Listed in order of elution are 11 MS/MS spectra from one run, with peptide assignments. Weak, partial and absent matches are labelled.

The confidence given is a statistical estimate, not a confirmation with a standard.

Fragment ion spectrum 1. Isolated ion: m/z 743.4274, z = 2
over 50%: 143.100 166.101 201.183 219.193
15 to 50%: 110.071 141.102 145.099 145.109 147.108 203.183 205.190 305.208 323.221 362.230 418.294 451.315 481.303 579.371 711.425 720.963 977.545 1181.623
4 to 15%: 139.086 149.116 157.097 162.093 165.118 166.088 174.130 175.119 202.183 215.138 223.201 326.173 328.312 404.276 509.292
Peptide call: unidentified

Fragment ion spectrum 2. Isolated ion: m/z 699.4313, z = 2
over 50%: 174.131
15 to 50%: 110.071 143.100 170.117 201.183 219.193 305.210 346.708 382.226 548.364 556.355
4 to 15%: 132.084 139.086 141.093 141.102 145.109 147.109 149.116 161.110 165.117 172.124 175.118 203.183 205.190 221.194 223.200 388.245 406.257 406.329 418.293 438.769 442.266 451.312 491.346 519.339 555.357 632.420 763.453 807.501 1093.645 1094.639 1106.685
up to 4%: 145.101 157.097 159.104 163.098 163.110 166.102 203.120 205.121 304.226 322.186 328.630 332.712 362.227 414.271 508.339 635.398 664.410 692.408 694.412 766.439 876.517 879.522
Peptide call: [iTRAQ8plex]-TILMSPK[iTRAQ8plex]
Confidence: 0.90
Monoisotopic mass: 1396.8573 Da
Bond coverage: 6 of 6
Residues the ladder does not order: none
Peaks accounted for:
305.210 intact tag
406.257 b1
451.312 y1
491.346 a2
519.339 b2
548.364 y2
632.420 b3
635.398 y3
763.453 b4
766.439 y4
879.522 y5

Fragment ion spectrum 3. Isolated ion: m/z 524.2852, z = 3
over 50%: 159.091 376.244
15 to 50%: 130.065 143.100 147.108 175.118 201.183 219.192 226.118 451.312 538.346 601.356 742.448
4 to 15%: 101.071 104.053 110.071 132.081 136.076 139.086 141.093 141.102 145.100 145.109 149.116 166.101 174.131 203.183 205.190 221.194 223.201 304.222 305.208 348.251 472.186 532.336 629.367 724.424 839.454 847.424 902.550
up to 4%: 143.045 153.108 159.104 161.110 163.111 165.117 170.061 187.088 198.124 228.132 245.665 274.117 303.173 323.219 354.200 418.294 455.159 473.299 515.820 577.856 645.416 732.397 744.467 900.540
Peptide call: [iTRAQ8plex]-APQMDWSK[iTRAQ8plex]
Confidence: 0.95
Monoisotopic mass: 1569.8435 Da
Bond coverage: 7 of 7
Residues the ladder does not order: none
Peaks accounted for:
101.071 immonium Q
104.053 immonium M
159.091 immonium W
198.124 int PQ-CO
226.118 int PQ
274.117 int WS
305.208 intact tag
348.251 a1
354.200 y3-NH3²⁺
376.244 b1
451.312 y1
472.186 int PQMD
473.299 b2
538.346 y2
601.356 b3
724.424 y3
732.397 b4
839.454 y4
847.424 b5

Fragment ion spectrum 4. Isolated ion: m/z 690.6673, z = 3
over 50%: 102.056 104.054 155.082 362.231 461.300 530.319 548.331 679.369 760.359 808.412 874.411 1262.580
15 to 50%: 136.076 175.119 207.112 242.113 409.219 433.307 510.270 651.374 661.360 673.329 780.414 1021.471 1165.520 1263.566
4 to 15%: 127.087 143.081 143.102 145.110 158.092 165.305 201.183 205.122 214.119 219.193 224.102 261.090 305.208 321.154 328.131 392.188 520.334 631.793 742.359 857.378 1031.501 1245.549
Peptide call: no peptide assigned

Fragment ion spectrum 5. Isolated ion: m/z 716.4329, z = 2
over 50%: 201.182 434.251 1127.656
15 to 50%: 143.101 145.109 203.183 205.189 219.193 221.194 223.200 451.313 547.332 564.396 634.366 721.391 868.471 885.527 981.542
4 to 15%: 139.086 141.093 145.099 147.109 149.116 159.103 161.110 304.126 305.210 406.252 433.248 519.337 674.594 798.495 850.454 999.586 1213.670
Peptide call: [iTRAQ8plex]-EISYAIK[iTRAQ8plex]
Confidence: 0.80
Peaks accounted for:
305.210 intact tag
406.252 a1
434.251 b1
451.313 y1
519.337 a2
547.332 b2
564.396 y2
634.366 b3
798.495 y4
850.454 b5-H2O
868.471 b5
885.527 y5
981.542 b6

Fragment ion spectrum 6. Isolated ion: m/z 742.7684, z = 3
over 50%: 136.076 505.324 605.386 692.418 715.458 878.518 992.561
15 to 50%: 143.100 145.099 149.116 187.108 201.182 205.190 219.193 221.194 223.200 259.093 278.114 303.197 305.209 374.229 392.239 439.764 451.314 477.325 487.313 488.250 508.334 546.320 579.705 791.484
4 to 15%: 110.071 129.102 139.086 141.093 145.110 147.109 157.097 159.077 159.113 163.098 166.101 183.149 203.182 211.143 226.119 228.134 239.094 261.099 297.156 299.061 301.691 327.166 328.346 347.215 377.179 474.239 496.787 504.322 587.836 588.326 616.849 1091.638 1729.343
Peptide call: [iTRAQ8plex]-SPLLYVTRPSEVEK[iTRAQ8plex]
Confidence: 0.45
Alternative assignments: [iTRAQ8plex]-SLPLYVTRPSEVEK[iTRAQ8plex], 0.15
Two adjacent residues could be the other way round.
Peaks accounted for for the leading candidate:
136.076 immonium Y
305.209 intact tag
392.239 b1
451.314 y1
496.787 y6²⁺
616.849 y8-NH3²⁺
715.458 b4
878.518 b5
992.561 y6

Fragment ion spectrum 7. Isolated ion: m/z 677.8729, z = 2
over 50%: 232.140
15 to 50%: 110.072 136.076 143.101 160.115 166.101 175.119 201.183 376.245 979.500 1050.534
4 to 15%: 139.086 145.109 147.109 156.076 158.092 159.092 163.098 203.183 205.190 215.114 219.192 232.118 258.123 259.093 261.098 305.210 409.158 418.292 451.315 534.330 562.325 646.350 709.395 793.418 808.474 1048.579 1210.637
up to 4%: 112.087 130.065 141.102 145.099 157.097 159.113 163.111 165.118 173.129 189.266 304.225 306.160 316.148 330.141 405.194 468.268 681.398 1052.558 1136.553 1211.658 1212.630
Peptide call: [iTRAQ8plex]-AWFVSLDGR
Confidence: 0.80
Peaks accounted for:
112.087 immonium R-NH3
158.092 y1-NH3
159.092 immonium W
175.119 y1
215.114 y2-NH3
232.140 y2
305.210 intact tag
316.148 int SLD
330.141 y3-NH3
376.245 b1
534.330 a2
562.325 b2
646.350 y6
681.398 a3
709.395 b3
793.418 y7
808.474 b4
979.500 y8

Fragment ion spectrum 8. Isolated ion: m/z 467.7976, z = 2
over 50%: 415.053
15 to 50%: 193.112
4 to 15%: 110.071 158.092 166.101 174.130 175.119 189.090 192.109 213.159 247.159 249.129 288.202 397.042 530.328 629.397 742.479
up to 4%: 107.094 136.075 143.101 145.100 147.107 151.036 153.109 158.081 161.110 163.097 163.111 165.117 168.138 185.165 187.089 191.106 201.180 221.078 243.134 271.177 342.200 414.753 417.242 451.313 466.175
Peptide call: no reliable match

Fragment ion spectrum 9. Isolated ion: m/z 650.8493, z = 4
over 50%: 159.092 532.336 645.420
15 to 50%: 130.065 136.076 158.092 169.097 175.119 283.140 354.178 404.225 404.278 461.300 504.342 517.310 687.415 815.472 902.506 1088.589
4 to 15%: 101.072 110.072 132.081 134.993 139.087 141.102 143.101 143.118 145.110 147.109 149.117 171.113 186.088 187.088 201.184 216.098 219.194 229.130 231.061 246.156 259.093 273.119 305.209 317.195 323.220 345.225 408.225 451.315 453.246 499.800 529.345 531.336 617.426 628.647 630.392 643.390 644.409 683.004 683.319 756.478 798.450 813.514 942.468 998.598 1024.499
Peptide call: no peptide assigned

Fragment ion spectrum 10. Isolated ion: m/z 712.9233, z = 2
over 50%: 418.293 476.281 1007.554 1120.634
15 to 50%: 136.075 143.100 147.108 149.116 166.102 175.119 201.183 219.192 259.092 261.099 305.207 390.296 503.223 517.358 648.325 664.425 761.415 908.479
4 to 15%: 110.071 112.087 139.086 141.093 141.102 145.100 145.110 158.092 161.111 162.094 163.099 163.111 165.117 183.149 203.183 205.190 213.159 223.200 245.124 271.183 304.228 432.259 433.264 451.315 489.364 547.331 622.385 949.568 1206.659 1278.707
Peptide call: [iTRAQ8plex]-LVFIGDTLSR
Confidence: 0.90
Monoisotopic mass: 1423.8342 Da
Bond coverage: 6 of 9
Residues the ladder does not order: G5-D6, T7-S9
Peaks accounted for:
112.087 immonium R-NH3
158.092 y1-NH3
175.119 y1
245.124 y2-NH3
390.296 a1
418.293 b1
476.281 y4
489.364 a2
517.358 b2
648.325 y6
664.425 b3
761.415 y7
908.479 y8
949.568 b6
1007.554 y9

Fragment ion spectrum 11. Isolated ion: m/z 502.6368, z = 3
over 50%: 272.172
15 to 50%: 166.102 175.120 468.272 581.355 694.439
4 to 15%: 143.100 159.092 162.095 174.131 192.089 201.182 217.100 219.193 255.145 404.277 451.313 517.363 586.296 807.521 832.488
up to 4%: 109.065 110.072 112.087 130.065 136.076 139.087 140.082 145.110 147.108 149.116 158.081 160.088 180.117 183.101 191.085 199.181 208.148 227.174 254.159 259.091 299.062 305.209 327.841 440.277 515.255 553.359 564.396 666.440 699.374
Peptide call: [iTRAQ8plex]-YLLLLAAGDPR
Confidence: 0.98
Monoisotopic mass: 1504.8920 Da
Bond coverage: 8 of 10
Residues the ladder does not order: A7-D9
Peaks accounted for:
112.087 immonium R-NH3
136.076 immonium Y
175.120 y1
199.181 int LL-CO
227.174 int LL
254.159 y2-H2O
255.145 y2-NH3
272.172 y2
305.209 intact tag
440.277 a1
468.272 b1
515.255 y5
553.359 a2
581.355 b2
586.296 y6
666.440 a3
694.439 b3
699.374 y7
807.521 b4

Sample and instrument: Proteolysis: trypsin. The experiment used Q Exactive as its mass spectrometer.